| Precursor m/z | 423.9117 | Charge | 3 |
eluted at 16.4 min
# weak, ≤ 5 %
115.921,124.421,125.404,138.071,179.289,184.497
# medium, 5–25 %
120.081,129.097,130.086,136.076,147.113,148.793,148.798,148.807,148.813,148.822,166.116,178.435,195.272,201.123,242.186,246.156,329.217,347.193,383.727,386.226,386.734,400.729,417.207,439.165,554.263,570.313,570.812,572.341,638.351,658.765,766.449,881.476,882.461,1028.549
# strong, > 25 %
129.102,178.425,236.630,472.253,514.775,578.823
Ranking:
* IKFDKYKAEK, 0.99
Modifications: none; Elemental formula: C60H96N14O16; Mass error: +0.3 ppm; Intensity explained: 49%; Bond coverage: 7 of 9; Measured neutral mass: 1268.713 Da; Residues whose order the peaks leave open: Y6-K7, A8-E9
Peak identities: [(120.081, "F immonium"), (129.102, "y1-H2O"), (130.086, "y1-NH3"), (136.076, "Y immonium"), (147.113, "y1"), (242.186, "b2"), (347.193, "y3"), (383.727, "y6^2+"), (514.775, "y8^2+"), (554.263, "FDKY internal"), (570.313, "y9-NH3^2+"), (578.823, "y9^2+"), (638.351, "y5"), (766.449, "y6"), (881.476, "y7"), (1028.549, "y8")]

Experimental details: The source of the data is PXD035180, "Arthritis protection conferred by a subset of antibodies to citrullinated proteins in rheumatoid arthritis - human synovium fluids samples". Taxon: Homo sapiens. Sample conditions: material: synovial fluid, immunoprecipitated; clinical group: rheumatoid arthritis. Digestion enzyme: trypsin. Fragmentation by HCD; spectra measured on Orbitrap Fusion Lumos.